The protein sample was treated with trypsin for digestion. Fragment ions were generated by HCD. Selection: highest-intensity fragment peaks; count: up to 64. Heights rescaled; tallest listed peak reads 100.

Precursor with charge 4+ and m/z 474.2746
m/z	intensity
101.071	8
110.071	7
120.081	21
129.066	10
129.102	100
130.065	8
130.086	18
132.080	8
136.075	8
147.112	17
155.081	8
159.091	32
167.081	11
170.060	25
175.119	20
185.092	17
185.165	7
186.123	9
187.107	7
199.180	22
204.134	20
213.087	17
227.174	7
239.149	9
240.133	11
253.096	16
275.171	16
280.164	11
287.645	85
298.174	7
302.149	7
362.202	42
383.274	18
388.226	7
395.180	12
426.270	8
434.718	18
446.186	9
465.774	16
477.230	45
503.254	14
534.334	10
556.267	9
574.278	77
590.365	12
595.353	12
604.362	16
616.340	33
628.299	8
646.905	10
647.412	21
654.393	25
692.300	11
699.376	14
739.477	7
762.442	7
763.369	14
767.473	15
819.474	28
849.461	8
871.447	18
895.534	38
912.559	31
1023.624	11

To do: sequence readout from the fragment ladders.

With a charge of 4+, the precursor at m/z 474.2746 amounts to 1893.069 Da as a neutral molecule.

y-ion ladder, read starting at the C-terminus, from H2O plus a proton (19.018):
y1 147.112: +128.094 = K
y2 204.134: +57.022 = G
y3 275.171: +71.037 = A
y4 362.202: +87.031 = S
y5 477.230: +115.028 = a mass that would fit D
y6 574.278: +97.048 = P
y? 871.447: +297.169 = an unassigned stretch
Mass difference, last y ion to MH+: 1022.63 = an unassigned stretch

b-ion series, N-terminus onward, starting at 1.007 (a proton):
b2 227.174: +226.167 = a mass that would fit L/I + L/I
b3 383.274: +156.100 = R
b? 654.393: +271.119 = maybe D + R; order not shown
b? 767.473: +113.080 = L/I
b? 895.534: +128.061 = Q
b? 1023.624: +128.090 = K

Partial sequence: [gap 226.167]R[gap 271.119]LQK[gap 297.169]P[gap 115.028]SAGK. Read L as L or I.

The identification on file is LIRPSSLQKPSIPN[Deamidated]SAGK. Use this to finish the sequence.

Gap 226.167 -> LI (226.168)
Gap 271.119 -> PSS (271.117)
Gap 297.169 -> PSI (297.169)
Gap 115.028 -> N[Deamidated] (115.027)
Its calculated mass is 1893.068 Da, and the precursor gives 1893.069.

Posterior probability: 99%
Assignments: 147.11 -> y1, 204.13 -> y2, 275.17 -> y3, 362.20 -> y4, 477.23 -> y5, 574.28 -> y6, 287.65 -> y6++, 871.45 -> y9, 227.17 -> b2, 383.27 -> b3, 654.39 -> b6, 767.47 -> b7, 895.53 -> b8, 1023.62 -> b9, 604.36 -> b11++, 129.10 -> y1-H2O, 130.09 -> y1-NH3, 186.12 -> y2-H2O, 187.11 -> y2-NH3, 556.27 -> y6-H2O, 595.35 -> b11-H2O++, 199.18 -> a2, 739.48 -> a7, 129.07 -> int(AG), 167.08 -> int(PS-H2O), 185.09 -> int(PS), 213.09 -> int(PN[Deamidated]), 280.16 -> int(PSI-H2O), 298.17 -> int(PSI), 426.27 -> int(KPSI), 101.07 -> imm. Q